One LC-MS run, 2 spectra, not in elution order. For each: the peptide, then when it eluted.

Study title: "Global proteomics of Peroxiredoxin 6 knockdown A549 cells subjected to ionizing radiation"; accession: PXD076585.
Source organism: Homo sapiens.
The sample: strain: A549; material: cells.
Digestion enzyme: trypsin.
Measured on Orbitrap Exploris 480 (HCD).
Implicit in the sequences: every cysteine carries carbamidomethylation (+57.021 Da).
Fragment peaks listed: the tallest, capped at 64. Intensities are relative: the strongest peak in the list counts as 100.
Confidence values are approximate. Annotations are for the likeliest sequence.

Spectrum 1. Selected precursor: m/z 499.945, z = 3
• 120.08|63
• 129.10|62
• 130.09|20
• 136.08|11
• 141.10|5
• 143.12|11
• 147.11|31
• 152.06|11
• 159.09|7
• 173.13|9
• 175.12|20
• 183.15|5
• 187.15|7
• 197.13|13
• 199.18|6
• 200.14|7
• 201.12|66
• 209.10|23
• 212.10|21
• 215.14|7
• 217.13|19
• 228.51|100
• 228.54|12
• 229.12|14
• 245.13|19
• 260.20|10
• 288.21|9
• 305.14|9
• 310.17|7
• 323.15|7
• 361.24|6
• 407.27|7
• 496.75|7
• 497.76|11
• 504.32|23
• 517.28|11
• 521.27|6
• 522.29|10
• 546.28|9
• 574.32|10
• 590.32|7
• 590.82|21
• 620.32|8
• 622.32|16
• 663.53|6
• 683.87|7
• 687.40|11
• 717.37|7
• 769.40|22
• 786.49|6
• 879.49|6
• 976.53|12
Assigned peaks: 147.11 (y1 +K), 260.20 (y2 +L), 407.27 (y3 +F), 504.32 (y4 +P), 879.49 (y7 +FEV), 976.53 (y8 +P), 209.10 (b2 +HA), 323.15 (b3 +N), 522.29 (b5 +AK), 310.17 (b6++ +P), 497.76 (b9++ +FEV), 546.28 (b10++ +P), 129.10 (y1-H2O), 130.09 (y1-NH3), 305.14 (b3-H2O), 120.08 (imm F)
Potential peptides:
1. HANAKPFEVPFLK: confident
Retention time: 54.0 min

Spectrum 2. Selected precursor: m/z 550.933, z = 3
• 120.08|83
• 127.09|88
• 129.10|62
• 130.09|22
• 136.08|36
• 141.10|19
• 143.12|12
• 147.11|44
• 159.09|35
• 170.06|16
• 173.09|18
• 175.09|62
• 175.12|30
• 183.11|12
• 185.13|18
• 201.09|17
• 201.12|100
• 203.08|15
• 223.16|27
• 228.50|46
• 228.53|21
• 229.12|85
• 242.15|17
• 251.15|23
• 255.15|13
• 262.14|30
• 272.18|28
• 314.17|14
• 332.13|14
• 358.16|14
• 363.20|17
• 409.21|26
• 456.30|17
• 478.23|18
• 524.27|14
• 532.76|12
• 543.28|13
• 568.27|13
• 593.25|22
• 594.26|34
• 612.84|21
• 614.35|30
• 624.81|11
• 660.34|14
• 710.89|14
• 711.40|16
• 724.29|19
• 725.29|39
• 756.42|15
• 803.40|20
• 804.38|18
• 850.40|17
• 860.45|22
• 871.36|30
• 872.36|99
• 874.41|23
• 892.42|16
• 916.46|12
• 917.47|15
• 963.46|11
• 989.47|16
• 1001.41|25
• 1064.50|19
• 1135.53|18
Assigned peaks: 147.11 (y1 +K), 892.42 (y7), 963.46 (y8 +A), 1064.50 (y9 +T), 532.76 (y9++), 1135.53 (y10 +A), 568.27 (y10++), 624.81 (y11++ +L), 660.34 (y12++ +A), 203.08 (b2 +AM), 332.13 (b3 +E), 129.10 (y1-H2O), 130.09 (y1-NH3), 874.41 (y7-H2O), 175.09 (a2)
Potential peptides:
1. AMEALATAEQACKEK: confident
Probably mixed in: VEFMDDTSR, charge 2, m/z 550.24; its peaks: 175.12 (y1), 229.12 (b2), 363.20 (y3), 478.23 (y4), 593.25 (y5), 724.29 (y6), 871.36 (y7)
Retention time: 33.3 min